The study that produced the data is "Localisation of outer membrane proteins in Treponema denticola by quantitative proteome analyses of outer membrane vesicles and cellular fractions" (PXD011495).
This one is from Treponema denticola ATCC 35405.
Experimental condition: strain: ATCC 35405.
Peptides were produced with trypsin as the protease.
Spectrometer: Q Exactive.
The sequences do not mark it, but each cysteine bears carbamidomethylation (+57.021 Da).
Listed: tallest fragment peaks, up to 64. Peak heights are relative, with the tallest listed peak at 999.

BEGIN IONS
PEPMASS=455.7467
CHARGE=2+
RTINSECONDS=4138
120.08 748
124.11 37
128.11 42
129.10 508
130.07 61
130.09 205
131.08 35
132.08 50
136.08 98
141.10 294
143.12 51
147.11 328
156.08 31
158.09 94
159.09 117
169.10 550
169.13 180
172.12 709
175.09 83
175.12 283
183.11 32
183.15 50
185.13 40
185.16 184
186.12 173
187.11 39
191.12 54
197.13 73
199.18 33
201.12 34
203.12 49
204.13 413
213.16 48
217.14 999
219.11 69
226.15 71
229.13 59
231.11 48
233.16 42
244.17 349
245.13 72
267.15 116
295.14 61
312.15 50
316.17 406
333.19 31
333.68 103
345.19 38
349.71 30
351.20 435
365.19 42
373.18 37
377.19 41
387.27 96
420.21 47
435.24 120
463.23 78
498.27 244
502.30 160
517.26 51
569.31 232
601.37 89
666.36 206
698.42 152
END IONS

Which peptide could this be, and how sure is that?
{"MLPAFFGK": 0.99}

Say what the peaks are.
147.11: y(1); 204.13: y(2); 351.20: y(3); 498.27: y(4); 569.31: y(5); 666.36: y(6); 333.68: y(6)²⁺; 245.13: b(2); 129.10: y(1)-H2O; 130.09: y(1)-NH3; 186.12: y(2)-H2O; 187.11: y(2)-NH3; 333.19: y(3)-H2O; 217.14: a(2); 316.17: internal PAF; 463.23: internal PAFF; 120.08: F immonium

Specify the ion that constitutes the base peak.
The peak at m/z 217.14 is a(2): the first 2 residues (ML), charge 1+, minus CO.

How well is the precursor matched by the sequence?
Calc. m/z 455.7464, error +0.7 ppm.